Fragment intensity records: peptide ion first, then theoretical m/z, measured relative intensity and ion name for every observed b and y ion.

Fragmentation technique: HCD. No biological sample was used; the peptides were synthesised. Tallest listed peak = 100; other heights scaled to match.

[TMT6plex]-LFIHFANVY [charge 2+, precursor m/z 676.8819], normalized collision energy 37
182.081 2 y1
281.150 2 y2
343.254 7 b1
370.736 88 b4^2
432.224 1 y7^2
444.271 32 b5^2
479.789 24 b6^2
490.323 32 b2
536.811 26 b7^2
586.345 4 b8^2
603.407 100 b3
740.466 32 b4
887.534 4 b5
958.571 2 b6

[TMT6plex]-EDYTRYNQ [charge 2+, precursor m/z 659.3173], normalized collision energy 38
147.076 24 y1
261.119 20 y2
359.213 29 b1
447.730 39 b5^2
474.240 100 b2
529.261 4 b6^2
580.284 14 y4
586.283 41 b7^2
637.303 92 b3
681.331 6 y5
738.351 27 b4
844.395 73 y6
959.422 25 y7

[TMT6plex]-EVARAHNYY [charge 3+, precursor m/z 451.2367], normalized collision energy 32
182.081 10 y1
343.213 8 b4^2
345.145 4 y2
359.213 4 b1
378.732 5 b5^2
447.261 86 b6^2
458.281 3 b2
504.283 100 b7^2
529.318 1 b3
585.815 11 b8^2
756.457 1 b5

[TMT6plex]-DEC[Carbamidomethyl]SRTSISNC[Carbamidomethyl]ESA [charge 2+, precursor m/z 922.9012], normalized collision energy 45
177.087 22 y2
345.197 100 b1
474.240 55 b2
533.245 14 b7^2
606.270 37 y11^2
633.303 14 b9^2
634.270 53 b3
690.325 23 b10^2
721.302 37 b4
770.340 8 b11^2
1065.483 6 b7
1371.563 7 y12
1500.605 8 y13

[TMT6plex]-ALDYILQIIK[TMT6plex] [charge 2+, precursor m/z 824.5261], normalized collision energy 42
301.207 33 b1
376.276 43 y1
414.291 15 b2
489.360 30 y2
529.318 100 b3
602.444 18 y3
692.382 57 b4
730.502 13 y4
805.466 43 b5
843.586 16 y5
918.550 25 b6
956.671 5 y6
1046.608 23 b7
1119.734 5 y7
1159.692 6 b8
1234.761 2 y8
1272.776 2 b9
1347.845 1 y9

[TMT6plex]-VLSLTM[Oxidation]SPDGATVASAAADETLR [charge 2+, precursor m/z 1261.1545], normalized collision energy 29
175.119 14 y1
329.239 38 b1
389.251 10 y3
442.323 38 b2
518.293 43 y4
529.355 38 b3
633.320 10 y5
642.439 38 b4
704.357 10 y6
743.486 38 b5
775.394 10 y7
846.432 5 y8
890.522 19 b6
933.464 14 y9
977.554 29 b7
1004.501 24 y10
1103.569 14 y11
1189.634 48 b9
1204.617 19 y12
1246.655 10 b10
1317.692 5 b11
1332.675 100 y14
1544.755 62 y16
1588.845 5 b14
1631.787 29 y17
1778.823 10 y18
1879.870 14 y19

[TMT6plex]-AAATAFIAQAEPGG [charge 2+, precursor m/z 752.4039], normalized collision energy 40
133.061 10 y2
230.114 78 y3
301.207 11 b1
372.244 14 b2
443.282 17 b3
544.329 31 b4
615.366 89 b5
762.435 100 b6
875.519 23 b7
946.556 13 b8
1074.615 4 b9
1145.652 2 b10
1274.694 2 b11

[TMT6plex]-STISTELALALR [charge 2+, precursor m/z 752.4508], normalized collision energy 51
175.119 100 y1
288.203 14 y2
317.202 49 b1
359.240 10 y3
418.250 68 b2
472.324 6 y4
531.334 40 b3
543.361 7 y5
618.366 38 b4
656.445 13 y6
719.414 31 b5
785.488 3 y7
848.456 77 b6
886.536 3 y8
961.540 14 b7
973.568 4 y9
1032.578 5 b8
1086.652 2 y10
1187.699 1 y11

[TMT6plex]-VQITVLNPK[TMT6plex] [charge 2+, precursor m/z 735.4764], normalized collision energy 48
329.239 100 b1
376.276 34 y1
457.297 91 b2
473.328 70 y2
570.381 24 b3
587.371 5 y3
671.429 29 b4
700.456 3 y4
770.497 8 b5
883.581 2 b6

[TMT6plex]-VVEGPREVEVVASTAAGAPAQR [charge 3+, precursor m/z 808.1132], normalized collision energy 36
175.119 56 y1
329.239 22 b1
428.307 11 b2
471.267 11 y4
557.350 33 b3
599.326 44 y6
612.843 67 b9^2
662.377 56 b10^2
670.363 11 y7
711.911 78 b11^2
741.400 22 y8
747.430 78 b12^2
841.470 11 b14^2
842.448 11 y9
876.988 56 b15^2
912.507 33 b16^2
929.480 44 y10
933.495 100 y19^2
941.018 44 b17^2
976.536 22 b18^2
1000.517 78 y11
1047.551 33 y21^2
1099.585 44 y12
1198.654 11 y13

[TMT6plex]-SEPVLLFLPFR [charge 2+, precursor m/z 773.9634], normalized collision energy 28
175.119 22 y1
317.202 21 b1
419.240 21 y3
446.245 100 b2
532.324 8 y4
543.298 3 b3
642.366 9 b4
679.393 10 y5
755.450 19 b5
792.477 9 y6
868.534 15 b6
905.561 5 y7
1015.603 12 b7
1101.682 48 y9
1128.687 23 b8
1230.724 7 y10
1372.808 3 b10

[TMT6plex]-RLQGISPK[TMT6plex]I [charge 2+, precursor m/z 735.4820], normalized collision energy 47
342.721 5 b4^2
386.271 100 b1
399.263 6 b5^2
489.360 17 y2
499.355 20 b2
586.413 95 y3
627.414 17 b3
669.935 6 b8^2
673.445 52 y4
684.435 22 b4
797.519 17 b5
843.550 17 y6
884.552 9 b6
971.609 11 y7
981.604 19 b7
1084.693 6 y8

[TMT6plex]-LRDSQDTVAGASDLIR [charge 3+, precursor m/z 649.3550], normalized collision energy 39
175.119 33 y1
250.181 3 b2^2
288.203 3 y2
307.695 18 b3^2
343.254 3 b1
351.211 4 b4^2
401.287 38 y3
415.240 8 b5^2
472.754 100 b6^2
516.314 4 y4
523.277 34 b7^2
572.812 19 b8^2
603.346 7 y5
608.330 19 b9^2
636.841 16 b10^2
672.359 8 b11^2
674.383 7 y6
701.414 3 b4
715.875 3 b12^2
731.405 29 y7
773.389 28 b13^2
802.442 38 y8
829.473 2 b5
829.931 4 b14^2
886.473 2 b15^2
901.510 9 y9
944.500 6 b6
1002.558 14 y10
1045.548 4 b7
1117.585 2 y11
1144.616 3 b8
1332.675 1 y13

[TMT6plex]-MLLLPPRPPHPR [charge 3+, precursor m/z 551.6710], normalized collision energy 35
175.119 33 y1
272.172 18 y2
302.172 10 y5^2
361.211 23 b1
474.295 45 b2
477.275 33 y8^2
506.283 7 y4
525.838 68 b7^2
533.817 15 y9^2
574.365 51 b8^2
587.379 99 b3
590.359 17 y10^2
603.336 97 y5
646.901 26 y11^2
691.421 66 b10^2
700.463 100 b4
739.947 17 b11^2
953.543 11 y8